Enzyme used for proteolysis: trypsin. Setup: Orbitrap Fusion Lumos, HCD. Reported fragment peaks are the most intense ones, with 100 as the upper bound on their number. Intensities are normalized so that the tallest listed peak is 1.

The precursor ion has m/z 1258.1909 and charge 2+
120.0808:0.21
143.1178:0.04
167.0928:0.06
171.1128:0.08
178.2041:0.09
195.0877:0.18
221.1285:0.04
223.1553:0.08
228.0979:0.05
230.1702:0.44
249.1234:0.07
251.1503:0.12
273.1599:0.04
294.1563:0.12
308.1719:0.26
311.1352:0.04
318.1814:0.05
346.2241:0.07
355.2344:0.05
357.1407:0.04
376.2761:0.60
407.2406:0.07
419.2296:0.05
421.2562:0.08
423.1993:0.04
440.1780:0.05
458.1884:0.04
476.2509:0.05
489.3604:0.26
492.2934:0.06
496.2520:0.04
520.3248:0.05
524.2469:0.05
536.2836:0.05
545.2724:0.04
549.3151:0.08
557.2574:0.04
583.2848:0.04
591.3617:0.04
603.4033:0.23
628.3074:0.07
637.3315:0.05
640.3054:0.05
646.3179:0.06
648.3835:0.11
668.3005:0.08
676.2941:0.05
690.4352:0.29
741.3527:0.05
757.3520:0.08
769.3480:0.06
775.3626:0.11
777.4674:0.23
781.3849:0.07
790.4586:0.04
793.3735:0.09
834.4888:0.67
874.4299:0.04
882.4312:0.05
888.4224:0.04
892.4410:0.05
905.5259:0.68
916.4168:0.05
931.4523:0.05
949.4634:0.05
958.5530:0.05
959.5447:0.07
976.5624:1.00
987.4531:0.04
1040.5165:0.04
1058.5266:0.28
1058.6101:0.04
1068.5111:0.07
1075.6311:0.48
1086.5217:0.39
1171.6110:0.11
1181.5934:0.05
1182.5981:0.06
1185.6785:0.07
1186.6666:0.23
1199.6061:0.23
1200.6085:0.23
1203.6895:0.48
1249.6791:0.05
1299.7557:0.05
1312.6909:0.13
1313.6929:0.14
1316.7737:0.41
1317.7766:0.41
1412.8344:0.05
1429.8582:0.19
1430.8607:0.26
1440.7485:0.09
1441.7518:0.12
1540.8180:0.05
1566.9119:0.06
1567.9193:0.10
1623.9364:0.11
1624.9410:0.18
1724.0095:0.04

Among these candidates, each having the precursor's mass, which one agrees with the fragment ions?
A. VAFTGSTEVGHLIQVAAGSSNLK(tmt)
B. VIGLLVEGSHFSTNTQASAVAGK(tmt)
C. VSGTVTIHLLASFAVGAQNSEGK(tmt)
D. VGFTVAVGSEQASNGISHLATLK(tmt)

Answer A: VAFTGSTEVGHLIQVAAGSSNLK(tmt). Count of matched b and y ions: 25 for A, 2 for B, 1 for C and 2 for D.

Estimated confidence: firm
Fragment assignments:
120.0808	imm. F
143.1178	a2
167.0928	int GH-CO
171.1128	b2
195.0877	int GH
221.1285	int FT-CO
223.1553	int HL-CO
230.1702	cleaved tag
249.1234	int FT
251.1503	int HL
294.1563	int VGH
308.1719	int GHL
318.1814	b3
355.2344	int LIQ
376.2761	y1
407.2406	int VGHL
419.2296	b4
421.2562	int GHLI
423.1993	int EVGH
476.2509	b5
489.3604	y2
492.2934	int HLIQ
545.2724	b6-H2O
603.4033	y3
646.3179	b7-H2O
690.4352	y4
775.3626	b8-H2O
777.4674	y5
793.3735	b8
834.4888	y6
874.4299	b9-H2O
892.4410	b9
905.5259	y7
931.4523	b10-H2O
949.4634	b10
958.5530	y8-H2O
959.5447	y8-NH3
976.5624	y8
1058.5266	a11
1058.6101	y9-NH3
1068.5111	b11-H2O
1075.6311	y9
1086.5217	b11
1171.6110	a12
1181.5934	b12-H2O
1182.5981	b12-H2O isotope
1185.6785	y10-H2O
1186.6666	y10-NH3
1199.6061	b12
1200.6085	b12 isotope
1203.6895	y10
1249.6791	prec-NH3 2+
1299.7557	y11-NH3
1312.6909	b13
1313.6929	b13 isotope
1316.7737	y11
1317.7766	y11 isotope
1412.8344	y12-NH3
1429.8582	y12
1430.8607	y12 isotope
1440.7485	b14
1441.7518	b14 isotope
1566.9119	y13
1567.9193	y13 isotope
1623.9364	y14
1624.9410	y14 isotope